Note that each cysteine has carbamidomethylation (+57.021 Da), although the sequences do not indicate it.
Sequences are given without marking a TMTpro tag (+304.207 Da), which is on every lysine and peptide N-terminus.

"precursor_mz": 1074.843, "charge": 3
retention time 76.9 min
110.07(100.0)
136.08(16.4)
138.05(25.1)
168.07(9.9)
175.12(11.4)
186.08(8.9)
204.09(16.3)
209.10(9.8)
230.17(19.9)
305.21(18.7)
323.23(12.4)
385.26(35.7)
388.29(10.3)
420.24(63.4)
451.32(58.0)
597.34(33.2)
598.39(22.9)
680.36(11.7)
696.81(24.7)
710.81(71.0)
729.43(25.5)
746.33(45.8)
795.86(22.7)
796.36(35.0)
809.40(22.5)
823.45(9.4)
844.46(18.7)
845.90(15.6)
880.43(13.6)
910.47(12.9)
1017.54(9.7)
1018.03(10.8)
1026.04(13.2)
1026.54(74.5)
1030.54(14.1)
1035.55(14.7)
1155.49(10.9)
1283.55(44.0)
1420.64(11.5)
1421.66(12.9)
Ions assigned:
m/z 451.32: y_1 +K
m/z 598.39: y_2 +F
m/z 729.43: y_3 +M
m/z 844.46: y_4 +D
m/z 1030.54: y_5 +W
m/z 1420.64: y_8 +CTE
m/z 420.24: b_1 +D
m/z 680.36: b_3 +PY
m/z 809.40: b_4 +E
m/z 880.43: b_5 +A
m/z 1155.49: b_7 +CD
m/z 1283.55: b_9 +GA
m/z 710.81: b_10^2+ +H
m/z 746.33: b_11^2+ +A
m/z 795.86: b_12^2+ +V
m/z 209.10: internal-AH
m/z 110.07: immonium H
m/z 136.08: immonium Y
m/z 305.21: cleaved tag
m/z 796.36: b_12^2+ isotope
m/z 1421.66: y_8 isotope
Peptide: DPYEACDGAHAVVICTEWDMFK
Confidence: 0.99
Modified residues: only the fixed ones
Formula: C130[13C]14H214N30[15N]4O43S3
Calculated mass: 3221.5117 Da
Intensity explained: 64%
Backbone bonds with an ion: 15 of 21
Protein: UDP-glucose 6-dehydrogenase (UGDH, O60701)
Protein positions: 400-421
Organism: Homo sapiens
Residues whose order the peaks leave open: P2-Y3, C6-D7, G8-A9, V13-I14, C15-E17

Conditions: The biological material was derived from Homo sapiens. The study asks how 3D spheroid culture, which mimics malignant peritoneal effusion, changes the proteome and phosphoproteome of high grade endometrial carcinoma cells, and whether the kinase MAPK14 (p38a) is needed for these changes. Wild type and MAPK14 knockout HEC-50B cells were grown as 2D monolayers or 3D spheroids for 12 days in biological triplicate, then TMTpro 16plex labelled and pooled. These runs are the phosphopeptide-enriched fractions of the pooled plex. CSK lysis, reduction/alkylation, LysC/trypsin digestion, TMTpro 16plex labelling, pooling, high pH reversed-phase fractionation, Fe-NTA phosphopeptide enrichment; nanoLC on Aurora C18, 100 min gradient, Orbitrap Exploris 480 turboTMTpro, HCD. Proteins were proteolysed with trypsin. Fragment spectra were generated by HCD and measured on Orbitrap Exploris 480.